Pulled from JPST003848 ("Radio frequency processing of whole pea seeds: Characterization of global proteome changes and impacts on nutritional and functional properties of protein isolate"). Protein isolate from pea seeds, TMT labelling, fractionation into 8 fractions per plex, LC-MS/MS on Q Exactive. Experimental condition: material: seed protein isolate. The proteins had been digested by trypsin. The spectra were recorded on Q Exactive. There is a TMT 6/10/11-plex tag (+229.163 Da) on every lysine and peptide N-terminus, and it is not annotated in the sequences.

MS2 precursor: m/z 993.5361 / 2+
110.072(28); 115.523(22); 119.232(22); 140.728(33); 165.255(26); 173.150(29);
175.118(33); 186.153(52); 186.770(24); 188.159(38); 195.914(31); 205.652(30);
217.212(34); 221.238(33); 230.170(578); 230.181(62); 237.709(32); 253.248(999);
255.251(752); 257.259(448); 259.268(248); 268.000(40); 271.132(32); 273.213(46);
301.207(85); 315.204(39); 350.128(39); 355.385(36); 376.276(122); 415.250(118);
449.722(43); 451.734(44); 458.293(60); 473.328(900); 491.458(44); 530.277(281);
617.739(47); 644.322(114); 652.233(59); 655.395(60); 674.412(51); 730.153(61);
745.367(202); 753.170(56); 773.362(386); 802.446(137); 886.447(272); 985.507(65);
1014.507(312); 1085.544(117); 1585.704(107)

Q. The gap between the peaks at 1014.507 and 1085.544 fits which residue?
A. The residue matching the gap of 71.037 is alanine (A), residue mass 71.037.

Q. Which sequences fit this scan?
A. ANDNEIQAVEAEPK [0.99]

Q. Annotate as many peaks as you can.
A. 230.170 tag ion | 273.213 a1 | 301.207 b1 | 376.276 y1 | 415.250 b2 | 473.328 y2 | 530.277 b3 | 644.322 b4 | 655.395 y4-H2O | 745.367 a5 | 773.362 b5 | 802.446 y5 | 886.447 b6 | 1014.507 b7 | 1085.544 b8

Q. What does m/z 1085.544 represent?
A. Assignment for m/z 1085.544: b8, i.e. the first 8 residues (ANDNEIQA), charge 1+.

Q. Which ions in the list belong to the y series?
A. y1, y2 and y5.

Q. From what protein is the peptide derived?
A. Tr-type G domain-containing protein (KIW84_070137, A0A9D4ZTZ6, Pisum sativum), residues 56 to 69.

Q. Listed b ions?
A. b1, b2, b3, b4, b5, b6, b7 and b8.